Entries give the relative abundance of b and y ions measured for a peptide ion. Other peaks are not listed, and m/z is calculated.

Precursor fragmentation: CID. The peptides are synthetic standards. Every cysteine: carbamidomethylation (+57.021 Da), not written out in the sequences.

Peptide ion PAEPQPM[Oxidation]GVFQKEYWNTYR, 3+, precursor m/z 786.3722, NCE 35
298.140   8.0 <b3>
523.251   3.0 <b5>
553.273   2.0 <y4>
717.844   5.0 <y10++>
728.350   2.0 <b13++>
739.352   4.0 <y5>
767.339   2.0 <b7>
795.889   1.0 <y12++>
902.416   6.0 <y6>
917.933   30.0 <y14++>
923.429   2.0 <b9>
1030.488   100.0 <y16++>
1031.458   28.0 <y7>
1095.010   5.0 <y17++>
1130.528   7.0 <y18++>
1159.553   1.0 <y8>

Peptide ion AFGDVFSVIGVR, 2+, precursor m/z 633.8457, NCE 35
219.113   7.0 <b2>
274.187   5.0 <y2>
276.134   2.0 <b3>
331.209   32.0 <y3>
391.161   12.0 <b4>
438.769   1.0 <y8++>
444.293   40.0 <y4>
490.230   44.0 <b5>
524.793   3.0 <y10++>
543.361   15.0 <y5>
598.327   5.0 <y11++>
630.393   4.0 <y6>
724.330   6.0 <b7>
777.462   100.0 <y7>
823.398   12.0 <b8>
876.530   19.0 <y8>
936.483   18.0 <b9>
991.557   5.0 <y9>
993.504   6.0 <b10>
1048.579   32.0 <y10>
1092.572   6.0 <b11>

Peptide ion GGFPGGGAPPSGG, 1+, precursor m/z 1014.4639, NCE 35
317.146   4.0 <y4>
414.198   100.0 <y5>
485.235   3.0 <y6>
542.257   2.0 <y7>
599.278   3.0 <y8>
601.273   7.0 <b8>
656.300   28.0 <y9>
698.326   25.0 <b9>
753.353   83.0 <y10>
795.378   2.0 <b10>
882.410   22.0 <b11>
900.421   10.0 <y11>
939.432   24.0 <b12>

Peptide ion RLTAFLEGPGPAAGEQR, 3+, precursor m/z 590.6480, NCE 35
303.178   6.0 <y2>
351.719   4.0 <b6++>
364.688   32.0 <y7++>
393.199   1.0 <y8++>
416.240   7.0 <b7++>
432.220   3.0 <y3>
442.277   100.0 <b4>
444.751   19.0 <b8++>
470.236   77.0 <y10++>
489.242   29.0 <y4>
493.277   5.0 <b9++>
521.788   43.0 <b10++>
534.757   12.0 <y11++>
560.279   16.0 <y5>
570.314   4.0 <b11++>
605.833   14.0 <b12++>
631.316   3.0 <y6>
641.351   44.0 <b13++>
664.833   2.0 <y13++>
669.862   6.0 <b14++>
702.430   15.0 <b6>
728.369   52.0 <y7>
734.383   9.0 <b15++>
750.876   1.0 <y15++>
785.390   7.0 <y8>
798.412   6.0 <b16++>
831.472   34.0 <b7>
882.443   21.0 <y9>
888.494   44.0 <b8>
939.464   8.0 <y10>
1042.568   12.0 <b10>
1068.507   1.0 <y11>

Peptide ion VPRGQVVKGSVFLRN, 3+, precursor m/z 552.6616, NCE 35
197.128   3.0 <b2>
269.658   2.0 <b5++>
289.162   2.0 <y2>
319.193   7.0 <b6++>
324.695   2.0 <y5++>
353.230   2.0 <b3>
368.211   8.0 <y6++>
396.722   1.0 <y7++>
402.246   6.0 <y3>
410.251   1.0 <b4>
432.774   9.0 <b8++>
460.769   39.0 <y8++>
504.801   15.0 <b10++>
510.303   9.0 <y9++>
538.310   20.0 <b5>
559.838   3.0 <y10++>
623.867   3.0 <y11++>
627.870   6.0 <b12++>
637.378   44.0 <b6>
648.383   15.0 <y5>
652.378   3.0 <y12++>
684.411   5.0 <b13++>
730.428   1.0 <y13++>
735.415   21.0 <y6>
736.446   100.0 <b7>
762.462   4.0 <b14++>
778.955   6.0 <y14++>
792.436   90.0 <y7>
864.541   6.0 <b8>
920.531   19.0 <y8>
921.563   8.0 <b9>

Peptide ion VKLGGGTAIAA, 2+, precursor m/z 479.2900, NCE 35
161.092   35.0 <y2>
228.171   28.0 <b2>
274.176   5.0 <y3>
341.255   9.0 <b3>
342.706   1.0 <b8++>
345.213   2.0 <y4>
398.276   4.0 <b4>
399.248   22.0 <b9++>
429.756   2.0 <y10++>
434.766   93.0 <b10++>
446.261   2.0 <y5>
455.298   10.0 <b5>
503.282   2.0 <y6>
512.319   3.0 <b6>
560.304   3.0 <y7>
613.367   4.0 <b7>
617.325   5.0 <y8>
684.404   19.0 <b8>
730.409   75.0 <y9>
797.488   100.0 <b9>
858.504   4.0 <y10>
868.525   15.0 <b10>

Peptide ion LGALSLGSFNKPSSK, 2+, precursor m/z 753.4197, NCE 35
234.145   2.0 <y2>
242.150   5.0 <b3>
321.177   3.0 <y3>
355.234   4.0 <b4>
418.230   39.0 <y4>
442.266   7.0 <b5>
447.738   1.0 <y8++>
476.248   2.0 <y9++>
532.790   4.0 <y10++>
546.325   9.0 <y5>
555.350   5.0 <b6>
576.306   20.0 <y11++>
593.335   1.0 <b12++>
612.372   2.0 <b7>
632.848   20.0 <y12++>
636.851   2.0 <b13++>
660.367   14.0 <y6>
668.367   17.0 <y13++>
680.367   2.0 <b14++>
696.878   17.0 <y14++>
699.404   5.0 <b8>
807.436   21.0 <y7>
846.472   3.0 <b9>
894.468   26.0 <y8>
951.489   100.0 <y9>
960.515   5.0 <b10>
1064.573   37.0 <y10>
1088.610   28.0 <b11>
1151.605   46.0 <y11>
1185.663   2.0 <b12>
1264.690   3.0 <y12>
1272.695   3.0 <b13>
1359.727   5.0 <b14>

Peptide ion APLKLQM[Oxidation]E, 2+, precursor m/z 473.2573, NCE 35
148.060   2.0 <y1>
169.097   7.0 <b2>
282.181   6.0 <b3>
295.096   17.0 <y2>
332.670   4.0 <y5++>
389.212   3.0 <y6++>
399.731   19.0 <b7++>
410.276   5.0 <b4>
423.154   5.0 <y3>
437.739   100.0 <y7++>
523.360   5.0 <b5>
536.238   7.0 <y4>
651.419   18.0 <b6>
664.333   16.0 <y5>
777.417   26.0 <y6>
798.454   8.0 <b7>
874.470   2.0 <y7>

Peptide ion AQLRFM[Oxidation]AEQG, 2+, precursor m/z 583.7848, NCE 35
200.103   3.0 <b2>
204.098   7.0 <y2>
313.187   2.0 <b3>
333.140   2.0 <y3>
404.178   5.0 <y4>
417.718   2.0 <b7++>
469.288   9.0 <b4>
482.239   18.0 <b8++>
484.237   1.0 <y8++>
546.269   100.0 <b9++>
548.266   3.0 <y9++>
551.213   12.0 <y5>
616.357   2.0 <b5>
698.281   5.0 <y6>
763.392   20.0 <b6>
834.429   12.0 <b7>
854.383   4.0 <y7>
963.472   35.0 <b8>
967.467   6.0 <y8>

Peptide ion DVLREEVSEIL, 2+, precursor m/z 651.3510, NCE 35
245.186   5.0 <y2>
461.261   7.0 <y4>
484.288   2.0 <b4>
529.262   19.0 <b9++>
560.329   2.0 <y5>
585.804   100.0 <b10++>
593.838   1.0 <y10++>
613.330   1.0 <b5>
742.373   4.0 <b6>
841.441   20.0 <b7>
928.473   4.0 <b8>
1057.516   39.0 <b9>
1170.600   3.0 <b10>

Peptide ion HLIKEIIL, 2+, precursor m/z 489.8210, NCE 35
245.186   12.3 <y2>
246.668   6.2 <b4++>
251.150   39.5 <b2>
311.190   1.2 <b5++>
358.270   4.9 <y3>
364.234   100.0 <b3>
367.732   14.8 <b6++>
424.274   90.1 <b7++>
615.408   4.9 <y5>
621.372   7.4 <b5>
728.492   38.3 <y6>
734.456   23.5 <b6>
841.576   8.6 <y7>
847.540   8.6 <b7>

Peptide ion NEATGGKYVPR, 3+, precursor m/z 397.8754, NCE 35
244.093   18.2 <b2>
267.655   2.6 <y4++>
272.172   15.6 <y2>
315.130   2.6 <b3>
360.214   2.6 <y6++>
371.240   3.9 <y3>
388.724   14.3 <y7++>
416.178   2.6 <b4>
439.248   24.7 <y8++>
474.767   100.0 <y9++>
530.221   2.6 <b6>
534.303   3.9 <y4>
539.288   16.9 <y10++>

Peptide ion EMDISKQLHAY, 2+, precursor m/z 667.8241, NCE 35
253.118   10.0 <y2>
261.090   5.0 <b2>
316.164   2.0 <y5++>
376.117   14.0 <b3>
380.211   2.0 <y6++>
390.177   35.0 <y3>
423.727   5.0 <y7++>
480.269   18.0 <y8++>
489.201   6.0 <b4>
503.261   12.0 <y4>
537.783   34.0 <y9++>
541.769   92.0 <b9++>
576.233   8.0 <b5>
577.287   100.0 <b10++>
603.303   28.0 <y10++>
631.320   20.0 <y5>
704.328   3.0 <b6>
759.415   21.0 <y6>
832.387   7.0 <b7>
846.447   79.0 <y7>
945.471   25.0 <b8>
959.531   19.0 <y8>
1074.558   21.0 <y9>
1082.530   12.0 <b9>
1153.567   4.0 <b10>

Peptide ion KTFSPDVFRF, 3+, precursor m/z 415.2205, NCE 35
166.086   11.0 <y1>
232.629   2.0 <b4++>
235.132   10.0 <y3++>
281.155   1.0 <b5++>
284.666   31.0 <y4++>
322.187   21.0 <y2>
338.669   26.0 <b6++>
342.179   5.0 <y5++>
377.218   7.0 <b3>
388.203   55.0 <b7++>
390.706   18.0 <y6++>
434.222   8.0 <y7++>
461.737   5.0 <b8++>
464.250   21.0 <b4>
469.256   100.0 <y3>
507.756   4.0 <y8++>
539.788   17.0 <b9++>
558.280   2.0 <y9++>
568.324   28.0 <y4>
676.330   43.0 <b6>
683.351   6.0 <y5>
775.398   4.0 <b7>